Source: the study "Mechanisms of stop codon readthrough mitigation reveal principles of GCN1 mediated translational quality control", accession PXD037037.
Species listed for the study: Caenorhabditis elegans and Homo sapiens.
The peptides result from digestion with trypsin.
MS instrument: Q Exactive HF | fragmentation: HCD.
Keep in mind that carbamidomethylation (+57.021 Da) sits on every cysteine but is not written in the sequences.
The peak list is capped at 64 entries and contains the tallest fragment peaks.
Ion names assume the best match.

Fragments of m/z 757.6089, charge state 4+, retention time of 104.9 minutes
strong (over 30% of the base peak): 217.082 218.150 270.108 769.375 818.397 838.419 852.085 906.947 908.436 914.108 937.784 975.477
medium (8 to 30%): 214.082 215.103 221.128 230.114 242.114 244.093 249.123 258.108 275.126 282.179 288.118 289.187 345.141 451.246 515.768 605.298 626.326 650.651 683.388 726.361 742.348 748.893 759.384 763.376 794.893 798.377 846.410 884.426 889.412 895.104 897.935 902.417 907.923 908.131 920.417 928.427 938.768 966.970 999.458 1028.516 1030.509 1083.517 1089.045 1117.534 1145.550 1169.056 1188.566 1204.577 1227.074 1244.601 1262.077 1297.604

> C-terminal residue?
K (lysine).

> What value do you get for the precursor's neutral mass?
With 1.00728 as the proton mass, (m/z − 1.00728) × 4 = 3026.406 Da.

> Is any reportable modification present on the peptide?
Nope.

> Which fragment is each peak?
- y2, 218.150
- y3, 289.187
- y9^2, 451.246
- y10^2, 515.768
- y11, 1145.550
- y15^2, 759.384
- y16^2, 794.893
- y17^2, 838.419
- y18^2, 906.947
- y19^2, 975.477
- y19^3, 650.651
- y21^2, 1089.045
- y21^3, 726.361
- y22^3, 769.375
- y23^2, 1227.074
- y23^3, 818.397
- y24^3, 852.085
- y25^3, 895.104
- y26^3, 914.108
- y27^3, 937.784
- b2, 217.082
- b3, 288.118
- b4, 345.141
- b19^2, 999.458
- y18-H2O^2, 897.935
- y19-NH3^2, 966.970
- b3-H2O, 270.108
- internal-VD, 215.103
- internal-TF-CO, 221.128
- internal-TAG, 230.114
- internal-EN, 244.093
- internal-TF, 249.123
- internal-AGE, 258.108
- internal-HH, 275.126

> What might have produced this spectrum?
DTAGETFENIHHSATTAVDEARENAAAAK (firm, 99%)

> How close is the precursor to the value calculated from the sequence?
Theoretical m/z = 757.6064, thus error = +3.3 ppm.